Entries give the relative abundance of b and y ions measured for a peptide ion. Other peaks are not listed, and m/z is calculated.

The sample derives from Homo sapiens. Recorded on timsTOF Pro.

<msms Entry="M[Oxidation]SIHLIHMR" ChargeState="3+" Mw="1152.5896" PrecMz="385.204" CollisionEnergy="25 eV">
<peak_mz>222.113 306.159 403.726 443.218 485.218 556.302 598.302 669.386 806.445</peak_mz>
<RelativeIntensity>6323 3213 4299 10000 5337 7773 3367 7876 3472</RelativeIntensity>
<annotation>"y3++" "y2" "y6++" "y3" "b4" "y4" "b5" "y5" "y6"</annotation>
</msms>

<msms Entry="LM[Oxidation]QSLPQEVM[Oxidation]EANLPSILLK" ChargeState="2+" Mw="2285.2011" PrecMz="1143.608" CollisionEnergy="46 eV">
<peak_mz>261.127 373.281 389.185 476.217 486.365 573.397 589.301 670.450 686.354 783.534 897.577 943.455 968.614 1042.524 1097.656 1189.559 1318.602 1343.760 1616.766 1697.914</peak_mz>
<RelativeIntensity>2222 4722 7222 6851 10000 2314 6572 8428 3057 5742 2037 1111 2686 3333 4536 4722 4536 2686 3333 2314</RelativeIntensity>
<annotation>"b2" "y3" "b3" "b4" "y4" "y5" "b5" "y6" "b6" "y7" "y8" "b8" "y9" "b9" "y10" "b10" "b11" "y12" "b14" "y15"</annotation>
</msms>

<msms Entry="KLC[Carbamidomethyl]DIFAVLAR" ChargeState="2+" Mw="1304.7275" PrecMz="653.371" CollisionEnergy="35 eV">
<peak_mz>359.240 402.217 458.309 517.244 529.346 630.328 676.414 777.396 789.498 904.525 1064.556 1177.640</peak_mz>
<RelativeIntensity>4304 3164 1836 5444 3608 1772 9873 4241 1519 3672 10000 3735</RelativeIntensity>
<annotation>"y3" "b3" "y4" "b4" "y5" "b5" "y6" "b6" "y7" "y8" "y9" "y10"</annotation>
</msms>

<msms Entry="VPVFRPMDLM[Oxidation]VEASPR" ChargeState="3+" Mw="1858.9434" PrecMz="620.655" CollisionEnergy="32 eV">
<peak_mz>197.128 296.197 359.204 403.197 414.233 430.241 459.739 517.253 528.289 559.283 599.366 601.807 631.299 658.352 709.350 751.381 782.884 805.387 832.418 843.423 880.945 918.471 942.487 1202.606 1261.592</peak_mz>
<RelativeIntensity>2876 2700 1372 2566 974 4778 3318 2700 3452 7300 2744 3452 3894 3762 2876 3186 2389 2212 4070 3408 10000 885 1460 575 1681</RelativeIntensity>
<annotation>"b2" "b3" "y3" "y7++" "b7++" "y4" "y8++" "y9++" "b9++" "y5" "b5" "b10++" "y11++" "y6" "y12++" "b13++" "y13++" "y7" "y14++" "b15++" "y15++" "y8" "b8" "b10" "y11"</annotation>
</msms>

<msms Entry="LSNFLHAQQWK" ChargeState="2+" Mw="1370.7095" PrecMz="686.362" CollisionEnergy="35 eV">
<peak_mz>333.192 461.251 462.235 575.319 660.346 712.378 783.415 797.405 910.489 1039.532 1057.558 1171.601 1225.611</peak_mz>
<RelativeIntensity>10000 2632 8213 7051 5894 5366 2737 9370 3999 1053 1473 4211 6001</RelativeIntensity>
<annotation>"y2" "y3" "b4" "b5" "y5" "b6" "b7" "y6" "y7" "b9" "y8" "y9" "b10"</annotation>
</msms>

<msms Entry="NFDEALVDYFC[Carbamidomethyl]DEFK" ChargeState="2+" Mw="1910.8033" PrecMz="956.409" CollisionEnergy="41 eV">
<peak_mz>262.119 294.181 377.146 423.224 506.188 538.251 577.225 690.309 698.281 789.378 845.350 904.405 1008.413 1067.468 1123.440 1214.536 1222.509 1335.593 1406.630 1535.672 1650.699</peak_mz>
<RelativeIntensity>2517 3403 2234 1915 4717 2128 10000 7695 2800 1489 1880 2340 2057 1489 2695 2588 3049 1241 2269 1205 355</RelativeIntensity>
<annotation>"b2" "y2" "b3" "y3" "b4" "y4" "b5" "b6" "y5" "b7" "y6" "b8" "y7" "b9" "y8" "b10" "y9" "y10" "y11" "y12" "y13"</annotation>
</msms>

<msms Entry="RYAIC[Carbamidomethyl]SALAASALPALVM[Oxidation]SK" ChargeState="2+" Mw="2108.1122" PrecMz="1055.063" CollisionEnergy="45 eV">
<peak_mz>381.180 480.249 504.293 593.333 751.356 761.423 822.393 874.507 935.477 1006.514 1032.576 1077.551 1164.583 1235.620 1348.704</peak_mz>
<RelativeIntensity>10000 9644 8691 1310 1310 9883 2739 1190 5835 2856 2620 3096 1190 5479 1310</RelativeIntensity>
<annotation>"y3" "y4" "b4" "y5" "b6" "y7" "b7" "y8" "b8" "b9" "y10" "b10" "b11" "b12" "b13"</annotation>
</msms>

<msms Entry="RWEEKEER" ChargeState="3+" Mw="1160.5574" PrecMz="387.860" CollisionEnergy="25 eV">
<peak_mz>304.162 343.188 433.204 472.230 561.299 601.273 690.342 819.384</peak_mz>
<RelativeIntensity>6406 7754 4495 6519 8877 1124 6631 10000</RelativeIntensity>
<annotation>"y2" "b2" "y3" "b3" "y4" "b4" "y5" "y6"</annotation>
</msms>

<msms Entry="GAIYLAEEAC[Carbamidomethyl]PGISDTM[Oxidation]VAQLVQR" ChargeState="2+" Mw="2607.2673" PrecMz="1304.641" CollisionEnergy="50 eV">
<peak_mz>402.246 405.213 515.330 518.297 643.389 714.426 718.377 847.420 918.457 1078.487 1176.604 1263.636 1530.794</peak_mz>
<RelativeIntensity>7866 3066 1733 6401 3066 1333 7466 10000 4800 7734 1600 7866 1600</RelativeIntensity>
<annotation>"y3" "b4" "y4" "b5" "y5" "y6" "b7" "b8" "b9" "b10" "y10" "y11" "y14"</annotation>
</msms>

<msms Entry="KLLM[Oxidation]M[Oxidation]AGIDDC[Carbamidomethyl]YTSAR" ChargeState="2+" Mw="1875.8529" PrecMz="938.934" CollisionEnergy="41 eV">
<peak_mz>242.186 246.156 333.188 355.270 434.236 502.306 649.341 720.378 757.330 872.357 890.484 987.384 1005.511 1120.538 1157.489 1228.526</peak_mz>
<RelativeIntensity>4648 4561 4211 10000 3157 3860 2632 6753 1930 4124 5615 3420 3157 5439 2018 965</RelativeIntensity>
<annotation>"b2" "y2" "y3" "b3" "y4" "b4" "b5" "b6" "y6" "y7" "b8" "y8" "b9" "b10" "y10" "y11"</annotation>
</msms>

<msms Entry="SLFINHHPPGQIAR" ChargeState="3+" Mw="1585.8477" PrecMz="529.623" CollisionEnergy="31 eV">
<peak_mz>246.156 348.192 369.716 438.246 506.775 522.275 544.320 575.319 620.339 641.373 671.357 693.873 712.378 738.426 875.485 1012.544</peak_mz>
<RelativeIntensity>1927 1687 3284 2229 1807 2018 1837 1416 1807 2681 392 2139 1355 10000 2018 844</RelativeIntensity>
<annotation>"y2" "b3" "y7++" "y8++" "y9++" "b9++" "y5" "b5" "y11++" "y6" "b12++" "y12++" "b6" "y7" "y8" "y9"</annotation>
</msms>

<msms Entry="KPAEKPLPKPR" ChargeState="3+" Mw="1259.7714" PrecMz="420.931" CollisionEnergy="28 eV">
<peak_mz>272.172 400.267 426.235 497.319 518.319 566.846 610.404 651.382 707.456 964.594</peak_mz>
<RelativeIntensity>4607 5981 5586 10000 8037 6665 4902 4119 5098 1666</RelativeIntensity>
<annotation>"y2" "y3" "b4" "y4" "y9++" "y10++" "y5" "b6" "y6" "y8"</annotation>
</msms>

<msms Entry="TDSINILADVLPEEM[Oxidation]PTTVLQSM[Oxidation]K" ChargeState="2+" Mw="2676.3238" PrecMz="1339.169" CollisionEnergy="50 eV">
<peak_mz>381.180 509.239 531.241 622.323 644.325 721.391 757.409 822.439 828.446 923.487 1020.539 1042.542 1155.626 1296.617 1522.713</peak_mz>
<RelativeIntensity>2380 2559 4167 2262 10000 4226 2440 2500 3154 2739 1666 1786 4226 1846 2739</RelativeIntensity>
<annotation>"y3" "y4" "b5" "y5" "b6" "y6" "b7" "y7" "b8" "y8" "y9" "b10" "b11" "y11" "y13"</annotation>
</msms>